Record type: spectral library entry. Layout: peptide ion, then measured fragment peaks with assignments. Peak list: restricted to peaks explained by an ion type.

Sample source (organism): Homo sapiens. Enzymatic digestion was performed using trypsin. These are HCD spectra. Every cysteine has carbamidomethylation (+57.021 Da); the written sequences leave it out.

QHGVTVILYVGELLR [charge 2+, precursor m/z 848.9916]
110.071	15	imm. H
136.076	7	imm. Y
175.119	29	y1
195.088	8	internal-HG
248.115	58	b2-H2O
249.098	88	b2-NH3
266.125	30	b2
305.137	16	b3-H2O
306.120	56	b3-NH3
323.146	24	b3
401.287	12	y3
404.205	13	b4-H2O
405.188	25	b4-NH3
506.236	18	b5-NH3
587.352	18	y5
604.321	13	b6-H2O
622.336	7	b6
686.419	17	y6
831.476	18	b8-NH3
839.987	15	precursor-H2O(2+)
840.488	17	precursor-H2O(2+) 13C
962.567	61	y8
1075.652	77	y9
1174.720	40	y10
1275.768	96	y11
1374.835	23	y12
1431.858	100	y13
Estimated confidence: 99%